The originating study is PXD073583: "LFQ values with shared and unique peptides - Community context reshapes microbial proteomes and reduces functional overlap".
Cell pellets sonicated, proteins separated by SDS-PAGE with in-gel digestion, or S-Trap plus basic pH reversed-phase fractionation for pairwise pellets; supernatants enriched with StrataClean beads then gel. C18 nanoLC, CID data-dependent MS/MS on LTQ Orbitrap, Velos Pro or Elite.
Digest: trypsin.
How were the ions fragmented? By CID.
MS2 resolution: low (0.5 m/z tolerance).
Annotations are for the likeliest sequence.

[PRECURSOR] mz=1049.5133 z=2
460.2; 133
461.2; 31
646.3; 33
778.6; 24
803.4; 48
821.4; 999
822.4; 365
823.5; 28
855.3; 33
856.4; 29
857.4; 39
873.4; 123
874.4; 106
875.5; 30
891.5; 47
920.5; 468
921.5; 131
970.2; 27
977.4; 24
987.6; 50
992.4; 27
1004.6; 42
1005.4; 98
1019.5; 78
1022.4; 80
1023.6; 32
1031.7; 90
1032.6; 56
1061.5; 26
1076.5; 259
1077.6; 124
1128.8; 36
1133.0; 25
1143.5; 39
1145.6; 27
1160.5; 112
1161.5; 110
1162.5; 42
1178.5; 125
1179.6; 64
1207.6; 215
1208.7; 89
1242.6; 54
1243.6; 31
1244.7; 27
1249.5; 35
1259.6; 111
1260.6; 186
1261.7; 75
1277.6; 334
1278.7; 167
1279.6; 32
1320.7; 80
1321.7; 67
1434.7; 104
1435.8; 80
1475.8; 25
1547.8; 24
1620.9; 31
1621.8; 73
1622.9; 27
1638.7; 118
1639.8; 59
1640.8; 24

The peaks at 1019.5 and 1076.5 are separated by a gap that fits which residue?
The interval measures 57.0 and matches glycine (G), residue mass 57.0.

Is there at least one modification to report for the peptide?
No, none.

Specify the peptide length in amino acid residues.
Residue count: 19.

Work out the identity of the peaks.
y(4) 460.2
y(7) 821.4
y(8) 920.5
y(9) 1019.5
y(10) 1076.5
y(11) 1207.6
y(12) 1320.7
y(13) 1434.7
y(14) 1547.8
b(8) 891.5
b(9) 1022.4
b(11) 1178.5
b(12) 1277.6
b(14) 1475.8
b(15) 1638.7
y(7)-H2O 803.4
b(6)-H2O 646.3
b(8)-H2O 873.4
b(9)-H2O 1004.6
b(9)-NH3 1005.4
b(10)-H2O 1061.5
b(11)-H2O 1160.5
b(12)-H2O 1259.6
b(12)-NH3 1260.6
b(15)-H2O 1620.9
b(15)-NH3 1621.8
y(4) M+1 461.2
y(7) M+1 822.4
y(8) M+1 921.5
b(9) M+1 1023.6
y(10) M+1 1077.6
b(11) M+1 1179.6
y(11) M+1 1208.7
b(12)-NH3 M+1 1261.7
b(12) M+1 1278.7
y(12) M+1 1321.7
y(13) M+1 1435.8
b(15)-NH3 M+1 1622.9
b(15) M+1 1639.8

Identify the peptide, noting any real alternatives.
EGSYNLNLMGVVPTYPSEK
Confidence: secure, 99%

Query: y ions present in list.
y4, y7, y8, y9, y10, y11, y12, y13 and y14.

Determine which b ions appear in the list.
b8, b9, b11, b12, b14 and b15.